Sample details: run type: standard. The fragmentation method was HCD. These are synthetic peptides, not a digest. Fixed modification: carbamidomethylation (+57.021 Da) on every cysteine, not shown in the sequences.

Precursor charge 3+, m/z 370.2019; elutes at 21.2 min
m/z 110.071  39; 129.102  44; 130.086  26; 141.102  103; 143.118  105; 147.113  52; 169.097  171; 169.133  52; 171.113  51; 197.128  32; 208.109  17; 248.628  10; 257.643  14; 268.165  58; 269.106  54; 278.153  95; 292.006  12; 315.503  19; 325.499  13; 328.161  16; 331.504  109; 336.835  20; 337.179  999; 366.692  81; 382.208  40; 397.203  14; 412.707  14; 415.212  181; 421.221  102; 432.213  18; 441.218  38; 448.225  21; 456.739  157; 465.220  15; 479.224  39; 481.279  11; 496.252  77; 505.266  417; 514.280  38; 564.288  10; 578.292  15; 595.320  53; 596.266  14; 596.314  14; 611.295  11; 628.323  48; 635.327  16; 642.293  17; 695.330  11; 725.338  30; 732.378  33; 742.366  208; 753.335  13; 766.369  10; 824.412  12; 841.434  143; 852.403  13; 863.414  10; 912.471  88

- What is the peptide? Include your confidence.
  VPAVNNVHMK
Match probability: 99%
Runners-up: n/a

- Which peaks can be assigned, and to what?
  110.071 (imm. H) | 129.102 (y1-H2O) | 130.086 (y1-NH3) | 141.102 (internal-PA-CO) | 143.118 (internal-AV-CO) | 147.113 (y1) | 169.097 (internal-PA) | 169.133 (a2) | 171.113 (internal-AV) | 197.128 (b2) | 208.109 (y3 2+) | 257.643 (y4 2+) | 268.165 (b3) | 269.106 (internal-HM) | 278.153 (y2) | 328.161 (internal-VNN) | 337.179 (y9 3+) | 382.208 (internal-PAVN) | 397.203 (y3-H2O) | 412.707 (y7-NH3 2+) | 415.212 (y3) | 421.221 (y7 2+) | 448.225 (y8-NH3 2+) | 456.739 (y8 2+) | 465.220 (internal-NNVH) | 481.279 (b5) | 496.252 (internal-PAVNN) | 505.266 (y9 2+) | 514.280 (y4) | 578.292 (b6-NH3) | 595.320 (b6) | 611.295 (y5-NH3) | 628.323 (y5) | 725.338 (y6-NH3) | 742.366 (y6) | 824.412 (y7-NH3) | 841.434 (y7) | 912.471 (y8)